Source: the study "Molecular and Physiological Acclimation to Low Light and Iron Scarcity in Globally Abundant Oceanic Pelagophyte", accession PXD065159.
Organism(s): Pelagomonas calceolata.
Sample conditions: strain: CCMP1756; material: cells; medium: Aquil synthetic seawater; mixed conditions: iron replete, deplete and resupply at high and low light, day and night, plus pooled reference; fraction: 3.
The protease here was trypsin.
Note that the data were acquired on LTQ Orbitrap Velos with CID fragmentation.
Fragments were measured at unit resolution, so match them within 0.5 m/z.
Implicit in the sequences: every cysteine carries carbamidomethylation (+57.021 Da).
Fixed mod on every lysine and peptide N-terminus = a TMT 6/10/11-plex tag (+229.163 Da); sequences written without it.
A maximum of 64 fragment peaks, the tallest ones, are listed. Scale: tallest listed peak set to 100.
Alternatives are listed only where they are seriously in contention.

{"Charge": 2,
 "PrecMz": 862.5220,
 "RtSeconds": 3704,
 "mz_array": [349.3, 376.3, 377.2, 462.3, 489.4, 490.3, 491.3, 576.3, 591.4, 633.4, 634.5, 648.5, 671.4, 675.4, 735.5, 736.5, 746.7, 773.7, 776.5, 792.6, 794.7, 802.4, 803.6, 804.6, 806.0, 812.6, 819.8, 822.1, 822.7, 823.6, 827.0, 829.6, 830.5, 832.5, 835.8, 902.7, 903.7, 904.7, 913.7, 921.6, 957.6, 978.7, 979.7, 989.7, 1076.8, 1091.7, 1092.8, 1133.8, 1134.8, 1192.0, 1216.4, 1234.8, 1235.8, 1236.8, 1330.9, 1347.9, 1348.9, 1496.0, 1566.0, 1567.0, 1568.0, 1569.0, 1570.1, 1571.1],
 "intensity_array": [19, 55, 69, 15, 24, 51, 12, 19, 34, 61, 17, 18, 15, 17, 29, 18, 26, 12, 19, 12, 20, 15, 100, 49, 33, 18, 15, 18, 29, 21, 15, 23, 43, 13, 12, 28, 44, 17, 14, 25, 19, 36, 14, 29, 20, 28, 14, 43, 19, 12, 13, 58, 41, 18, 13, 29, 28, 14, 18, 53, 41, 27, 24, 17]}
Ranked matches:
- FITGSSVGLGSLK	high, 99%
Modified residues: only the fixed ones | Chemical formula: C73[13C]8H136N16[15N]2O22 | Monoisotopic mass: 1723.0286 Da | Error: +0.5 ppm | Intensity explained: 60% | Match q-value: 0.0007 | Precursor neutral mass: 1723.029 Da | Order not shown by the fragments: none
Annotated peaks:
- a1+, 349.3
- y1+, 376.3
- b1+, 377.2
- y2+, 489.4
- b2+, 490.3
- b2+ M+1, 491.3
- y3+, 576.3
- b3+, 591.4
- y4+, 633.4
- y4+ M+1, 634.5
- b4+, 648.5
- b5+, 735.5
- y5+, 746.7
- y6+, 803.6
- y6+ M+1, 804.6
- b6+, 822.7
- y7+, 902.7
- b7-H2O+, 903.7
- b7-H2O+ M+1, 904.7
- b7+, 921.6
- b8+, 978.7
- b8+ M+1, 979.7
- y8+, 989.7
- y9+, 1076.8
- b9+, 1091.7
- b9+ M+1, 1092.8
- y10+, 1133.8
- y10+ M+1, 1134.8
- y11+, 1234.8
- b12-H2O+ or y12-NH3+, 1330.9
- y12+, 1347.9